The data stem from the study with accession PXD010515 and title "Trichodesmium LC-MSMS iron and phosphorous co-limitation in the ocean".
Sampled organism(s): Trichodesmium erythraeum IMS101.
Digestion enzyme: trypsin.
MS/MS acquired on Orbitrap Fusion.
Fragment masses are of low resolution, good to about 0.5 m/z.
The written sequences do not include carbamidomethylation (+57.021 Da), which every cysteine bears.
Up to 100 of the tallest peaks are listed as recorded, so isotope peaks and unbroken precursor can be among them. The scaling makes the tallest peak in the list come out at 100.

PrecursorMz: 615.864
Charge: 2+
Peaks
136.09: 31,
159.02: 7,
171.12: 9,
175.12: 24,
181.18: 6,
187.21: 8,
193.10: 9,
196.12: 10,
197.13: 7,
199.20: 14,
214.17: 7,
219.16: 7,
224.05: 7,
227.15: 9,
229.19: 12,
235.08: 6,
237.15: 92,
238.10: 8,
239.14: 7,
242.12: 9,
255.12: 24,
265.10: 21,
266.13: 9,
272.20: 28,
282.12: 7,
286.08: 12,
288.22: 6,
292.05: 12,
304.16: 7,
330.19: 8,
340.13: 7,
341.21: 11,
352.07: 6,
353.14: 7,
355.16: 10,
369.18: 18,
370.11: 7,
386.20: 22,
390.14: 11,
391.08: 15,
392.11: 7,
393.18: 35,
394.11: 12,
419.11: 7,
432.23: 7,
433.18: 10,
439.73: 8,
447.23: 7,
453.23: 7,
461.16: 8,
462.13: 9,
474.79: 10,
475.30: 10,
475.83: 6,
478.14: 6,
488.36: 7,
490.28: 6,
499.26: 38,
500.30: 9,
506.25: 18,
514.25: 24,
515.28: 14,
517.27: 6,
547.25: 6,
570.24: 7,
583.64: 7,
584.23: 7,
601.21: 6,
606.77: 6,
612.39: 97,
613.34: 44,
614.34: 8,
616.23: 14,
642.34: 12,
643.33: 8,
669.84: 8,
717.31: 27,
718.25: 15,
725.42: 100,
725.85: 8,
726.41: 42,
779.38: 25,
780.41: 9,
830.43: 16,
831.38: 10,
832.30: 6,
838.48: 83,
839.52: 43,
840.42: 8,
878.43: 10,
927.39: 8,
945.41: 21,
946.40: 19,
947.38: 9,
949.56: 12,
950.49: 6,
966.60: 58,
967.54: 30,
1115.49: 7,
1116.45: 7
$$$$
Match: TYQLIIINPR
Confidence: 99%
Modified residues: none | Theoretical neutral mass: 1229.7132 Da | Matched intensity: 53% | Cleavages seen: 8 of 9 | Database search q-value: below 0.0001 | Source protein: Uncharacterized protein (Tery_1726, Q114T5) | Location: 149-158 | Species: Trichodesmium erythraeum | Measured neutral mass: 1229.713 Da | Stretches of unproven order: T1-Y2
Peak identities:
* 136.09 = Imm-Y
* 175.12 = y1
* 237.15 = a2
* 255.12 = y2-NH3
* 265.10 = b2
* 272.20 = y2
* 369.18 = y3-NH3
* 386.20 = y3
* 393.18 = b3
* 394.11 = b3 13C
* 488.36 = b4-H2O
* 499.26 = y4
* 500.30 = y4 13C
* 506.25 = b4
* 612.39 = y5
* 613.34 = y5 13C
* 725.42 = y6
* 838.48 = y7
* 839.52 = y7 13C
* 949.56 = y8-NH3
* 950.49 = y8-NH3 13C
* 966.60 = y8
* 967.54 = y8 13C